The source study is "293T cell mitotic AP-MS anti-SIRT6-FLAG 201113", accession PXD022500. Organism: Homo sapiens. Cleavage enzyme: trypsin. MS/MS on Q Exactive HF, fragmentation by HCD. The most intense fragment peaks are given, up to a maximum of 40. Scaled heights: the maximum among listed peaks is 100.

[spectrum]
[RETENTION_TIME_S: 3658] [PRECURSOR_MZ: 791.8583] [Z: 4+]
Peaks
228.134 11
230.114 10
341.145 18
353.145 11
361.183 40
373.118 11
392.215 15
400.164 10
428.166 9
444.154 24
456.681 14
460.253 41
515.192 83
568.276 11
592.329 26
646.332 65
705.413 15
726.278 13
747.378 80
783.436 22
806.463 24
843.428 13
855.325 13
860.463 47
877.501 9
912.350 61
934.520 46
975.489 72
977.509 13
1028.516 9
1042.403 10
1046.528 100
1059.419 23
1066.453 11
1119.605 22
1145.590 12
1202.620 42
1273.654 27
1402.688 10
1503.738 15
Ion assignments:
1046.528 → y9
515.192 → b5
747.378 → y6
975.489 → y8
646.332 → y5
912.350 → b9
860.463 → y7
1202.620 → y11
460.253 → y4
361.183 → y3
1273.654 → y12
444.154 → b4
1059.419 → b10
341.145 → internal PNE
1503.738 → y14
843.428 → y7-NH3
855.325 → b8
726.278 → b7
1145.590 → y10
373.118 → b3
228.134 → internal VQ
400.164 → internal PC(cam)AA
1042.403 → b10-NH3
1402.688 → y13
230.114 → internal QT
1028.516 → y9-H2O
Best hit: DPC(cam)AAPNEGFC(cam)SAGVQTEAGVADLTWVGER
Confidence: confident, 99%
Modifications: carbamidomethylation on C3 and carbamidomethylation on C11
Chemical formula: C133H202N38O48S2
Mass error: +2.1 ppm
Explained intensity: 77%
Cleavages seen: 19 of 29
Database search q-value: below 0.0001
Taxon: Homo sapiens